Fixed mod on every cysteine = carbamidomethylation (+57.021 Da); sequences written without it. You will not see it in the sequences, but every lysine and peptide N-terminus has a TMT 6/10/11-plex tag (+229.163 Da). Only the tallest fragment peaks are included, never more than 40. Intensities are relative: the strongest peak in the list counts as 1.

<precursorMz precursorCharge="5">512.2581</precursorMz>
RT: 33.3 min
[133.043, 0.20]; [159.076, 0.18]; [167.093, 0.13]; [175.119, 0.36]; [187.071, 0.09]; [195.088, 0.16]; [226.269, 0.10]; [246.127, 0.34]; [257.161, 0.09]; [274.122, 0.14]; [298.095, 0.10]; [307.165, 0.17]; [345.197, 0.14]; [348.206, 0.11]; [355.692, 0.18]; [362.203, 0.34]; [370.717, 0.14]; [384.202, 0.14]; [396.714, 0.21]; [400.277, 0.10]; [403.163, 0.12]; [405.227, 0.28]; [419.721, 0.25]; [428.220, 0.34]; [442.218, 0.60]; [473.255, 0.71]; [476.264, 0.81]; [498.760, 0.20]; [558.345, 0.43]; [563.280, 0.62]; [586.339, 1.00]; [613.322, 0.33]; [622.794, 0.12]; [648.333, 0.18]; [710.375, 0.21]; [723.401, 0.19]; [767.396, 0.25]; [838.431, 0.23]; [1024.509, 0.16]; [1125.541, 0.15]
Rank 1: DAGLHCLELGHTGEAGPHAMVR
Certainty: 0.99
PTMs: only the fixed ones
Elemental formula: C105[13C]4H174N33[15N]O33S2
Theoretical neutral mass: 2556.2529 Da
Error: +0.5 ppm
Share of listed intensity explained: 87%
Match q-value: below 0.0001
Protein's organism: Homo sapiens
Stretches of unproven order: A2-G3, L9-G10, H11-E14, M20-V21
Annotated peaks: imm(C(cam)) at 133.04, internal TG at 159.08, internal GH-CO at 167.09, y1 at 175.12, internal GE at 187.07, internal GH at 195.09, internal CL-CO at 246.13, y2-NH3 at 257.16, internal CL at 274.12, internal HC at 298.10, y5 2+ at 307.17, b1 at 345.20, y6 2+ at 355.69, b5 2+ at 362.20, y7 2+ at 384.20, internal CLE at 403.16, y3 at 405.23, y8 2+ at 419.72, b6 2+ at 442.22, b3 at 473.26, y4 at 476.26, b7 2+ at 498.76, a4 at 558.35, b8 2+ at 563.28, b4 at 586.34, y5 at 613.32, b10 2+ at 648.33, y6 at 710.38, b5 at 723.40, y7 at 767.40, y8 at 838.43

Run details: The sample analysed here came from Homo sapiens. Experimental condition: strain: SaOS-2; material: osteosarcoma cells; tmt mix: MST4 overexpression and empty vector control, three replicates each. Protein digestion was performed with trypsin. Spectra were acquired by HCD fragmentation; the instrument was Orbitrap Fusion.